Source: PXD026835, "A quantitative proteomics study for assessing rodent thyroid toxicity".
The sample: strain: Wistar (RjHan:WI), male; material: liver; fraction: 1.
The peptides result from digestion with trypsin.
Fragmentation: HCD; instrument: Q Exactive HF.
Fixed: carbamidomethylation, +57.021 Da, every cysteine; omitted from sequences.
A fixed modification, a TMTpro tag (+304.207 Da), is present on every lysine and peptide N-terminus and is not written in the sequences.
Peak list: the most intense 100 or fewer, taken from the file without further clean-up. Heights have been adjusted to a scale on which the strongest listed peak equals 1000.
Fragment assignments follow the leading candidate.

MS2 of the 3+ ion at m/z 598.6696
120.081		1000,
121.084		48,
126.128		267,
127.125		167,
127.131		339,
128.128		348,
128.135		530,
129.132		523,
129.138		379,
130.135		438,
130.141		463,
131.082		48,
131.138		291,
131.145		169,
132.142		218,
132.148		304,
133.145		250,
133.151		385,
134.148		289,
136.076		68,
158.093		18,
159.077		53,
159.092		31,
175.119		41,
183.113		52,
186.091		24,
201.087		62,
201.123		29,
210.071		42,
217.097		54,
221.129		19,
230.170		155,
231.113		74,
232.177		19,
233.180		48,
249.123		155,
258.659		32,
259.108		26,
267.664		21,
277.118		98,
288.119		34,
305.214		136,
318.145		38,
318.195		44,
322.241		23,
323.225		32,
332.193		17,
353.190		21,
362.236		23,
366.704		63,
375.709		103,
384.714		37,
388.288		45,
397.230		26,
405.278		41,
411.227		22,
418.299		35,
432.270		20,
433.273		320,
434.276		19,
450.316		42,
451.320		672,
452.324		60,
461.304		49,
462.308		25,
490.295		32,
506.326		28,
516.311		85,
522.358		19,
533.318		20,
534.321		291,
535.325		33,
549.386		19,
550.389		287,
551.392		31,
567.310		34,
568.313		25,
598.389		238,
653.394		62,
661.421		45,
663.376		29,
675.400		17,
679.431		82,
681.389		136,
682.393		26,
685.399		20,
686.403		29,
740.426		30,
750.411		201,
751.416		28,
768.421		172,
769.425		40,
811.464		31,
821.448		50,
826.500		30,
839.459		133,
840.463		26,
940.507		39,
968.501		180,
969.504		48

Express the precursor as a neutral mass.
1792.987 Da, i.e. (m/z − 1.00728) × 3.

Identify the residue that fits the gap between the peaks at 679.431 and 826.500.
The gap is 147.069, which matches phenylalanine (F), residue mass 147.068.

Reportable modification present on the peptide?
The answer is no.

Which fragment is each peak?
120.08: Imm-F
121.08: Imm-F iso1
126.13: reporter ion
127.13: reporter ion
127.13: reporter ion
128.13: reporter ion
128.14: reporter ion
129.13: reporter ion
129.14: reporter ion
130.14: reporter ion
130.14: reporter ion
131.08: internal SA-CO
131.14: reporter ion
131.15: reporter ion
132.14: reporter ion
132.15: reporter ion
133.15: reporter ion
133.15: reporter ion
134.15: reporter ion
159.08: internal SA
201.09: internal AE
221.13: internal TF-CO
231.11: internal TF-H2O
249.12: internal TF
259.11: internal EF-H2O
277.12: internal EF
288.12: internal SAE
305.21: intact tag
405.28: a1
433.27: b1
434.28: b1 iso1
451.32: y1
452.32: y1 iso1
506.33: a2
516.31: b2-H2O
534.32: b2
535.33: b2 iso1
550.39: y2
551.39: y2 iso1
653.39: a3
661.42: y3-H2O
663.38: b3-H2O
679.43: y3
681.39: b3
682.39: b3 iso1
740.43: a4
750.41: b4-H2O
751.42: b4-H2O iso1
768.42: b4
769.43: b4 iso1
811.46: a5
821.45: b5-H2O
826.50: y4
839.46: b5
840.46: b5 iso1
940.51: a6
968.50: b6
969.50: b6 iso1

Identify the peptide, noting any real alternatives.
  QTFSAEFEVK - very strong, 99%

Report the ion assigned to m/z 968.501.
The peak at m/z 968.501 is the ion b6, which here means the first 6 residues (QTFSAE), charge 1+.

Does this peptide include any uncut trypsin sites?
Zero missed sites.

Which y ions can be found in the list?
y1, y2, y3 and y4.